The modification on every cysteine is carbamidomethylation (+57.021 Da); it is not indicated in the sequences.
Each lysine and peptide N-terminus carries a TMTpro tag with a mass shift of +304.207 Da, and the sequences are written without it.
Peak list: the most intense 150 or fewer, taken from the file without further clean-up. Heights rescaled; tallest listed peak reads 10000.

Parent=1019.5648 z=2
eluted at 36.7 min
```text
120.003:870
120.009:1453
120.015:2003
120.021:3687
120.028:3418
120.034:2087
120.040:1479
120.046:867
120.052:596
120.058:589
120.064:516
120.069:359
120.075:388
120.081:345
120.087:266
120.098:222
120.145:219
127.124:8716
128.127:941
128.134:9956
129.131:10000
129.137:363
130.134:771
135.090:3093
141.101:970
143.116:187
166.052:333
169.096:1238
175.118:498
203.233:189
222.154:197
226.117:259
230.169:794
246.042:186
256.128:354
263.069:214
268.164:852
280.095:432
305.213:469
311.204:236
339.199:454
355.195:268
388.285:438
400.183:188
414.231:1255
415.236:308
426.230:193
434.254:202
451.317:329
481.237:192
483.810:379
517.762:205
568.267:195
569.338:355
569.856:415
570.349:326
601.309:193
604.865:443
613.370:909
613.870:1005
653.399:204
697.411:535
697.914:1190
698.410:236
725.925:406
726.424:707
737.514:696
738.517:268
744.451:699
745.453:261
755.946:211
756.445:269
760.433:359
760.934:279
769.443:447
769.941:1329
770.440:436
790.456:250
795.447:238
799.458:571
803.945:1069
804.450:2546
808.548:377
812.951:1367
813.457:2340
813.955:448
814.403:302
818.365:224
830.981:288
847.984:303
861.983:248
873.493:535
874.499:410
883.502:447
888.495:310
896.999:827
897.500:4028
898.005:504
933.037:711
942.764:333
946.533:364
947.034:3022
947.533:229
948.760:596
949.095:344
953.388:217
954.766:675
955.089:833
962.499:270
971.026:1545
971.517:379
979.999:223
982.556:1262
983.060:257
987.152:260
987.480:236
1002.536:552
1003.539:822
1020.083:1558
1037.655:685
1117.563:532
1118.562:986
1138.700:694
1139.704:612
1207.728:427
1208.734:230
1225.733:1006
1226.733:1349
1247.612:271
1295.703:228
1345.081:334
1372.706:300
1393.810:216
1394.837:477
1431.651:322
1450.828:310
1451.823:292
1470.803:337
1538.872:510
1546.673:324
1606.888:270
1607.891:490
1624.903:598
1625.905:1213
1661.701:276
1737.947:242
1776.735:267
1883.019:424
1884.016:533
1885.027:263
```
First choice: KAGTATSPAGSSPAVAG (secure, 99%)
Modified residues: only the fixed ones | Formula: C75[13C]14H150N20[15N]4O29 | Theoretical neutral mass: 2037.1352 Da | Intensity explained: 43% | Bond coverage: 11 of 16 | Source protein: Treacle protein (TCOF1, Q13428) | Location: 668-684 | Protein's organism: Homo sapiens
Fragment matches: 127.124 tag reporter, 128.127 tag reporter, 128.134 tag reporter, 129.131 tag reporter, 129.137 tag reporter, 130.134 tag reporter, 305.213 tag ion, 414.231 y5, 415.236 y5 iso1, 697.411 b9^2+, 725.925 b10^2+, 726.424 b10^2+ iso1, 737.514 b1, 738.517 b1 iso1, 760.433 b11-H2O^2+, 760.934 b11-H2O^2+ iso1, 769.443 b11^2+, 803.945 b12-H2O^2+, 804.450 b12-NH3^2+, 808.548 b2, 812.951 b12^2+, 813.457 b12^2+ iso1, 813.955 b12^2+ iso2, 888.495 b14-NH3^2+, 896.999 b14^2+, 946.533 b15^2+, 1037.655 b5, 1138.700 b6, 1139.704 b6 iso1, 1207.728 b7-H2O, 1208.734 b7-H2O iso1, 1225.733 b7, 1226.733 b7 iso1, 1393.810 b9, 1450.828 b10, 1451.823 b10 iso1, 1606.888 b12-H2O, 1607.891 b12-NH3, 1624.903 b12

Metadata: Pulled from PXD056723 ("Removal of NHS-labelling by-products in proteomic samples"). The study's record names Homo sapiens and Bos taurus. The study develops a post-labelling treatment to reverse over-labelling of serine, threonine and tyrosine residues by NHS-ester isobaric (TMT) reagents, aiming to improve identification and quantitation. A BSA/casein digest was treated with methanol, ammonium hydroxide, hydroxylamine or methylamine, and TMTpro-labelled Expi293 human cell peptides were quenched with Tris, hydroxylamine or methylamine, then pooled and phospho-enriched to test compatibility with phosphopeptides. Recorded for this sample: strain: Expi293; material: cell line tryptic peptides; treatment: pooled quench conditions; extract: phosphopeptide enriched (Zr IMAC); pooled channels: Tris, hydroxylamine, methylamine quench. Proteolytic enzyme: trypsin. MS2 spectra: HCD, acquired on Orbitrap Ascend.